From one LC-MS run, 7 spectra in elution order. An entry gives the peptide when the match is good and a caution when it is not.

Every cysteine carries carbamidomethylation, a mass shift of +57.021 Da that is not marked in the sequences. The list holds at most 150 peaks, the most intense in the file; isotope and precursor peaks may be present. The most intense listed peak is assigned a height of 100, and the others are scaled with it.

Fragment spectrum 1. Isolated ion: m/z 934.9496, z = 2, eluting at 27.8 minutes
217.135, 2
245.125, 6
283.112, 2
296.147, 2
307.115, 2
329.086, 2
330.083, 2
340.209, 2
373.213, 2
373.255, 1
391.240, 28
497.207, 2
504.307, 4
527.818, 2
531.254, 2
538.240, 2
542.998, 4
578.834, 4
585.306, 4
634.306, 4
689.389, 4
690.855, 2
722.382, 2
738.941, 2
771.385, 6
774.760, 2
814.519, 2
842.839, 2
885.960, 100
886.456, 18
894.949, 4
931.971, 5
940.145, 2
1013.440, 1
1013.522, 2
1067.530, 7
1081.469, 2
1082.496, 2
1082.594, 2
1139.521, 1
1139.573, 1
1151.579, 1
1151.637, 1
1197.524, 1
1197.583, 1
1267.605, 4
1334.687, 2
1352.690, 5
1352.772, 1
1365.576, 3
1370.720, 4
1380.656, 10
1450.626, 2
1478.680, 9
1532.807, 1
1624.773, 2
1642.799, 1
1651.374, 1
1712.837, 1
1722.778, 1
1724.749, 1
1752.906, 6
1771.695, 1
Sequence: REGEISVQNS(+79.97)GQLPFK
P(correct): 85%
Other contenders: something unlisted (15%)
Elemental formula: C77H126N23O29P
Theoretical neutral mass: 1867.8829 Da
Precursor error: +0.9 ppm
Share of listed intensity explained: 62%
Fragment matches: 885.960 = prec-H3PO4++, 391.240 = y3, 886.456 = prec-H3PO4++ M+1, 1380.656 = y12-NH3, 1478.680 = b13, 771.385 = b7, 634.306 = b12-H3PO4++, 689.389 = y6, 1267.605 = b12-H3PO4, 585.306 = b5, 1365.576 = b12, 690.855 = b13-H3PO4++, 1013.522 = b9, 1081.469 = y9-NH3, 1197.583 = y10, 1722.778 = b15

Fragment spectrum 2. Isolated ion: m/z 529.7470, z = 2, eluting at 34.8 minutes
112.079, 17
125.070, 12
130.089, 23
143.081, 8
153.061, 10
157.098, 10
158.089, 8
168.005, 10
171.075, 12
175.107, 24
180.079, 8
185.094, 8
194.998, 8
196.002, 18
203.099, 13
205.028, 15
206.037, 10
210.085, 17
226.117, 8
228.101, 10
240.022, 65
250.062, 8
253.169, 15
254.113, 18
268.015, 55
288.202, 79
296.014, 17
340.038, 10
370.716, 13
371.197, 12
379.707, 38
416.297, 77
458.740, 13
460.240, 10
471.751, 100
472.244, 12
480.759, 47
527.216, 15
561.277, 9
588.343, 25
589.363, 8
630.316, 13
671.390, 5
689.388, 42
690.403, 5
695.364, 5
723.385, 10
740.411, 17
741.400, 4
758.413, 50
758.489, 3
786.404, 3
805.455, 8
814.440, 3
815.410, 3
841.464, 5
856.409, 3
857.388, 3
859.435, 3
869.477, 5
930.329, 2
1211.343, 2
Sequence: TTS(+79.97)TGDLRK
P(correct): 98%
Other contenders: none
Elemental formula: C39H72N13O19P
Theoretical neutral mass: 1057.4805 Da
Precursor error: -1.0 ppm
Share of listed intensity explained: 30%
Fragment matches: 416.297 = y3, 758.413 = y7-H3PO4, 480.759 = prec-H3PO4++, 689.388 = y6, 379.707 = y7-H3PO4++, 588.343 = y5, 175.107 = a2, 203.099 = b2, 185.094 = b2-H2O, 671.390 = y6-H2O

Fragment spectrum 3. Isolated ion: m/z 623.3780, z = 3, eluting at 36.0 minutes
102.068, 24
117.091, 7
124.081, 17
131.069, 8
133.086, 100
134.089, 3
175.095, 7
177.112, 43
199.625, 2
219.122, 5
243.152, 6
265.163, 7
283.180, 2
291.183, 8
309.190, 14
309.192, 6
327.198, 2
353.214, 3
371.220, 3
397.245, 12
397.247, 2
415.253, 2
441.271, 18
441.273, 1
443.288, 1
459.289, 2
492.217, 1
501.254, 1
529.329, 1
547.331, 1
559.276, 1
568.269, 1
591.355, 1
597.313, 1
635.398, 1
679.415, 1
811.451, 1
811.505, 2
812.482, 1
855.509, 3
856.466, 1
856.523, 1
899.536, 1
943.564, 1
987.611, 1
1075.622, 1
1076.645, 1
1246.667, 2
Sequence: unassigned

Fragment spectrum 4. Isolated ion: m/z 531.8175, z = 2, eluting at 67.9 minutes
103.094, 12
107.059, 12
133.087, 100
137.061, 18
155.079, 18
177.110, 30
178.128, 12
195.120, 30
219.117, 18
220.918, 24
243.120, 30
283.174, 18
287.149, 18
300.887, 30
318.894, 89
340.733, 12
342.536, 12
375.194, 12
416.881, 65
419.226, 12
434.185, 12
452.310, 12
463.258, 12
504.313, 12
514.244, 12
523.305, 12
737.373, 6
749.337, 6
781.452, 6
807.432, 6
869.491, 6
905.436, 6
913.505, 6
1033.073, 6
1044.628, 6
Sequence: unidentified

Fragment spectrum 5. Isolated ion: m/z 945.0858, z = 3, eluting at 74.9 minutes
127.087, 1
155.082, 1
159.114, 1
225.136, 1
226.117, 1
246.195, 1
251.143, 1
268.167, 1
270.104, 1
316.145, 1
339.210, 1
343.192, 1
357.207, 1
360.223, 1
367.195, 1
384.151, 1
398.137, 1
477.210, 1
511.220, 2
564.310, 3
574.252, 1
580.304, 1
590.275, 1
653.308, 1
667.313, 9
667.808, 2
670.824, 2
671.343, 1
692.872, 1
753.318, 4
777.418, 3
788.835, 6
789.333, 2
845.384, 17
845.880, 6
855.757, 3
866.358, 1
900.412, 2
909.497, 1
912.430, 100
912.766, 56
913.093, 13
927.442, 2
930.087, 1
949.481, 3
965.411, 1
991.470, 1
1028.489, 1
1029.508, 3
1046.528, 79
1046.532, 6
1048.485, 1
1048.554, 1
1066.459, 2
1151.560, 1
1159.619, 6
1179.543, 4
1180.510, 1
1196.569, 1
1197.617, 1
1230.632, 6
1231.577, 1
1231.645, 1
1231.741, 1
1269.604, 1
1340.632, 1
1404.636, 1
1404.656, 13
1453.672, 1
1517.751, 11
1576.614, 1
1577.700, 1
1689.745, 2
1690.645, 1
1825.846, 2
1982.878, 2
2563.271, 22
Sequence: unknown

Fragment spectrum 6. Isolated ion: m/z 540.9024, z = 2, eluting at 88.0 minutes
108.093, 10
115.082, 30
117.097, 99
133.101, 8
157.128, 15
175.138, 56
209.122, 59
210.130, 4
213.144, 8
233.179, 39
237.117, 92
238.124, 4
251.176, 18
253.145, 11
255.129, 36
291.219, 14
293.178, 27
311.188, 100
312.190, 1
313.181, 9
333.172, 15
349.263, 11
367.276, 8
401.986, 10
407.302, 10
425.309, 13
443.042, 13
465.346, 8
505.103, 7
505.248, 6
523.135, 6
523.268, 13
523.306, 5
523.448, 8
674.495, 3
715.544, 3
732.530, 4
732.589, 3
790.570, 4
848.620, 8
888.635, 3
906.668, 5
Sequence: none found

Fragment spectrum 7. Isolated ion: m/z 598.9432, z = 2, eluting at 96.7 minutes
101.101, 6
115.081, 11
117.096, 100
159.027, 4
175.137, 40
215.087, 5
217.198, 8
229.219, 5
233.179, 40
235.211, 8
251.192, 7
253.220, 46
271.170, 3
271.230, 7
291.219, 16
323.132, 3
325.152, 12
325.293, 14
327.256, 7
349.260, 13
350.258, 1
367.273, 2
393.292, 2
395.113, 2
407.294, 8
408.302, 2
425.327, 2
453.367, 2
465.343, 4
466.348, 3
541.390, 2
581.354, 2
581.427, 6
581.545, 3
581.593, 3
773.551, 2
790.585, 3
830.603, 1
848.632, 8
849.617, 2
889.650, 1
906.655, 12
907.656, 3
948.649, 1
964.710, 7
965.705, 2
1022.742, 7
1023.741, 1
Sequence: no peptide assigned

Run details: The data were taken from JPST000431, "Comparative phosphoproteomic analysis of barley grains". Recorded for this sample: organism: Hordeum vulgare; material: seed embryo; extract: phosphopeptide enrichment (HAMMOC). enzyme=trypsin. Instrument used: TripleTOF 5600.